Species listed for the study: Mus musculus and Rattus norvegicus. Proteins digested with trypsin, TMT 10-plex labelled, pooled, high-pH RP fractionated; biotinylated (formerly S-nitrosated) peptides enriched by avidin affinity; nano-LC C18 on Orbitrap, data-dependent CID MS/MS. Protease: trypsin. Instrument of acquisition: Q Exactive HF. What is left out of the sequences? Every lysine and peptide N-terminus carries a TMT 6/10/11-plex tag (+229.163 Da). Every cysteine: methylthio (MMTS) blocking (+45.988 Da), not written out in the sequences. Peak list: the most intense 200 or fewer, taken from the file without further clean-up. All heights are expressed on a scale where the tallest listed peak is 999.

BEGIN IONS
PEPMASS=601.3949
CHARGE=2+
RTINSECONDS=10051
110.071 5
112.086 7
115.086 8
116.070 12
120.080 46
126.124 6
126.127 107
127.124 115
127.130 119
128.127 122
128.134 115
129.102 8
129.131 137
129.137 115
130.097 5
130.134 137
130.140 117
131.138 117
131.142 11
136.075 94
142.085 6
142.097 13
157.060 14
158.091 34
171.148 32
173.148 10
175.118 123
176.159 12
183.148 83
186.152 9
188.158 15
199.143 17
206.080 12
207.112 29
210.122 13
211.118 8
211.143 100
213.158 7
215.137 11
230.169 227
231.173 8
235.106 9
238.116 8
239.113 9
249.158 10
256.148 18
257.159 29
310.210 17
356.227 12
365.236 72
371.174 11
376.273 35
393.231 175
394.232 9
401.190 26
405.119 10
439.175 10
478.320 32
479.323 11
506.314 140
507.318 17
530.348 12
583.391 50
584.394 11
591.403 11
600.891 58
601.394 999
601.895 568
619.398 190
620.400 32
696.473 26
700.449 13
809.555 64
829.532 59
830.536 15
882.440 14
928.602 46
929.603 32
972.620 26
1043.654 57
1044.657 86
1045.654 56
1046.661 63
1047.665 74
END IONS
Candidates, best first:
  YLLPIVVR (very strong)
Modifications: only the fixed ones; Calculated monoisotopic mass: 1200.7797 Da; Explained intensity: 84%; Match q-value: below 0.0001; Stretches of unproven order: P4-I5
Explained peaks:
175.118	y1
583.391	y5
696.473	y6
809.555	y7
393.231	b1
506.314	b2
619.398	b3
829.532	b5
928.602	b6
158.091	y1-NH3
257.159	y2-NH3
356.227	y3-NH3
365.236	a1
478.320	a2
591.403	a3
601.394	precursor++
171.148	internal-VV-CO
183.148	internal-LP-CO
199.143	internal-VV
211.143	internal-LP
213.158	internal-IV
310.210	internal-PIV
112.086	Imm-R-NH3
136.075	Imm-Y
230.169	cleaved tag
126.124	reporter
126.127	reporter
127.124	reporter
127.130	reporter
128.127	reporter
128.134	reporter
129.131	reporter
129.137	reporter
130.134	reporter
130.140	reporter
131.138	reporter
131.142	reporter
231.173	cleaved tag M+1
394.232	b1 M+1
479.323	a2 M+1
507.318	b2 M+1
584.394	y5 M+1
601.895	precursor++ M+1
620.400	b3 M+1
830.536	b5 M+1
929.603	b6 M+1